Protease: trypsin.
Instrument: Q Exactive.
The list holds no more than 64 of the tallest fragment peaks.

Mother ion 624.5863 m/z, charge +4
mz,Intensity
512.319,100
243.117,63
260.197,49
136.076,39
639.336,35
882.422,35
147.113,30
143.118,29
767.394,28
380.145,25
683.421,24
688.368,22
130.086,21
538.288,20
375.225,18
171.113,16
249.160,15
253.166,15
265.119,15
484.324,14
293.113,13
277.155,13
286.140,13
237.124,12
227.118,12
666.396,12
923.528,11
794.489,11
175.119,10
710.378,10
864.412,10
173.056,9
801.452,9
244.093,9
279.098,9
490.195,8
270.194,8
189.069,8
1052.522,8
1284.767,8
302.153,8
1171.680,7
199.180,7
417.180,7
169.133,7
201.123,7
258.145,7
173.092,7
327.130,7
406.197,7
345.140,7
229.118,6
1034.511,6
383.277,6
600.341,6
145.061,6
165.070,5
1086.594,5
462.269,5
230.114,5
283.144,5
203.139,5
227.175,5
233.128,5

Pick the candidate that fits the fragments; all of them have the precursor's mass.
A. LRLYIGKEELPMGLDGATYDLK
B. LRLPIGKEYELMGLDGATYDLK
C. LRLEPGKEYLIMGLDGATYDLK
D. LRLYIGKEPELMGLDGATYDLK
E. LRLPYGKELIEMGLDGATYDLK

C = LRLEPGKEYLIMGLDGATYDLK. b and y ions matched: 11 for A, 12 for B, 18 for C, 12 for D and 11 for E.

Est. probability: 99%
Fragment assignments: y1-NH3 at 130.086 | imm Y at 136.076 | internal-GL-CO at 143.118 | internal-DG-CO at 145.061 | y1 at 147.113 | internal-GL at 171.113 | internal-DG at 173.056 | internal-AT at 173.092 | internal-MG at 189.069 | internal-LI-CO at 199.180 | internal-LD-CO at 201.123 | internal-LI at 227.175 | internal-LD at 229.118 | internal-GAT at 230.114 | internal-TY-CO at 237.124 | internal-DGA at 244.093 | internal-YL-CO at 249.160 | b2-NH3 at 253.166 | internal-KE at 258.145 | y2 at 260.197 | internal-TY at 265.119 | b2 at 270.194 | internal-YL at 277.155 | internal-YD at 279.098 | internal-GLD at 286.140 | internal-EY at 293.113 | internal-IMG at 302.153 | internal-DGAT at 345.140 | y3 at 375.225 | internal-TYD at 380.145 | b3 at 383.277 | internal-EYL at 406.197 | internal-MGLD at 417.180 | b8(2+) at 462.269 | a4 at 484.324 | b4 at 512.319 | y4 at 538.288 | b10(2+) at 600.341 | y5 at 639.336 | b6 at 666.396 | internal-PGKEYL at 688.368 | y6 at 710.378 | y7 at 767.394 | b7 at 794.489 | y8-H2O at 864.412 | y8 at 882.422 | b8 at 923.528 | y10-H2O at 1034.511 | y10 at 1052.522 | b9 at 1086.594